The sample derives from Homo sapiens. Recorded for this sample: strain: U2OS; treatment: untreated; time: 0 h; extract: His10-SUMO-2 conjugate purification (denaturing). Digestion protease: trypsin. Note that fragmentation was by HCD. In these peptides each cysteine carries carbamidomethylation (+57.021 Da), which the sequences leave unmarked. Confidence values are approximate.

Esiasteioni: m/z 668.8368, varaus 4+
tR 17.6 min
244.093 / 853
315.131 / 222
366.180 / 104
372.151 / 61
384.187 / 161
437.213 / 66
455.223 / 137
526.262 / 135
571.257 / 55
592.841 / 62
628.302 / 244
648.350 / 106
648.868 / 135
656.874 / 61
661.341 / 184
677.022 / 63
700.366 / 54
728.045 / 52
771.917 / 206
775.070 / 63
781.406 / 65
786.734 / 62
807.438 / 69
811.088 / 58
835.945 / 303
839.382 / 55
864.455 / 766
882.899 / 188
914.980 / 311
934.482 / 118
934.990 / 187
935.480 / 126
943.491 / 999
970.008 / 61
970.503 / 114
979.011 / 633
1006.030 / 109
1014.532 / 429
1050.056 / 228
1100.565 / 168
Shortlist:
1. (+43.01)-EAAGTTAAAGTGGATEQPPRHREHKK - 99%
PTMs: carbamylation on the N-terminus; Molecular formula: C109H178N40O39; Calculated mass: 2671.3175 Da; Error: +0.2 ppm; Backbone bonds with an ion: 15 of 25; Protein match: U4/U6.U5 tri-snRNP-associated protein 1 (SART1, O43290); Measured neutral mass: 2671.318 Da
Fragment ions: 592.84 y9++, 656.87 y10++, 771.92 y12++, 807.44 y13++, 835.95 y14++, 864.46 y15++, 914.98 y16++, 943.49 y17++, 979.01 y18++, 1014.53 y19++, 1050.06 y20++, 700.37 y20+++, 1100.57 y21++, 786.73 y23+++, 244.09 b2, 315.13 b3, 372.15 b4, 648.35 y10-NH3++, 934.48 y17-H2O++, 934.99 y17-NH3++, 970.01 y18-H2O++, 970.50 y18-NH3++